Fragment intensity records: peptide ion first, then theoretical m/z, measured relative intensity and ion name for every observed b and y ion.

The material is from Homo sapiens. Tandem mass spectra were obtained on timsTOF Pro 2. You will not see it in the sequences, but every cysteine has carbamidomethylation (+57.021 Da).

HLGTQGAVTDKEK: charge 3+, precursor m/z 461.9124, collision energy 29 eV
620.325 (100) "y_5"
665.337 (76) "b_7"
719.393 (53) "y_6"
764.405 (56) "b_8"
1076.558 (53) "y_10"

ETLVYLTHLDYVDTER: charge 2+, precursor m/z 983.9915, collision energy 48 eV
344.182 (83) "b_3"
405.209 (96) "y_3"
443.250 (100) "b_4"
520.236 (75) "y_4"
820.445 (83) "b_7"
897.395 (65) "y_7"
1010.479 (38) "y_8"
1147.538 (52) "y_9"
1248.585 (45) "y_10"
1348.678 (34) "b_11"
1361.670 (63) "y_11"
1524.733 (59) "y_12"
1562.774 (62) "b_13"

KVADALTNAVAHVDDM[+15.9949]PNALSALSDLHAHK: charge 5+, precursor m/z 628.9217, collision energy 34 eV
414.235 (81) "b_4"
485.272 (18) "b_5"
496.270 (49) "y_9++"
596.328 (100) "y_11++"
598.356 (65) "b_6"
605.352 (58) "y_5"
737.394 (99) "y_14++"
760.889 (68) "b_15++"
807.411 (78) "y_7"
834.406 (67) "b_16++"
920.495 (20) "y_8"
939.954 (42) "b_18++"
983.552 (43) "b_10"
991.532 (57) "y_9"
1078.564 (44) "y_10"
1079.521 (73) "y_20++"
1262.685 (53) "y_12"

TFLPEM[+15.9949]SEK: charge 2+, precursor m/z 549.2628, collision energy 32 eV
249.123 (44) "b_2"
362.207 (22) "b_3"
363.187 (35) "y_3"
510.223 (37) "y_4"
639.265 (23) "y_5"
736.318 (100) "y_6"
822.370 (20) "b_7"
849.402 (82) "y_7"
996.471 (27) "y_8"

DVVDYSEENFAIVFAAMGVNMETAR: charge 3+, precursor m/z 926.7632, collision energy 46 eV
592.261 (58) "b_5"
679.293 (58) "b_6"
721.330 (100) "y_6"
820.398 (72) "y_7"
877.420 (49) "y_8"
937.379 (74) "b_8"
1008.460 (41) "y_9"
1079.497 (53) "y_10"
1150.534 (31) "y_11"
1198.490 (60) "b_10"

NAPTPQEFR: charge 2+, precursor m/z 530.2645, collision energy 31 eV
384.188 (46) "b_4"
451.230 (27) "y_3"
579.289 (56) "y_4"
676.341 (100) "y_5"
777.389 (32) "y_6"
874.442 (95) "y_7"

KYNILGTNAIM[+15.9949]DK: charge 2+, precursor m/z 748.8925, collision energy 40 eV
519.293 (100) "b_4"
522.259 (61) "y_4"
593.296 (10) "y_5"
632.377 (58) "b_5"
707.339 (76) "y_6"
790.446 (24) "b_7"
865.408 (64) "y_8"
975.526 (50) "b_9"
978.492 (61) "y_9"
1088.610 (39) "b_10"
1091.577 (11) "y_10"
1205.620 (40) "y_11"
1368.683 (37) "y_12"

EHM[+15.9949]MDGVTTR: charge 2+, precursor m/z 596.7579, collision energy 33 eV
533.304 (100) "y_5"
545.185 (24) "b_4"
648.331 (85) "y_6"
779.372 (62) "y_7"
926.407 (57) "y_8"
1063.466 (61) "y_9"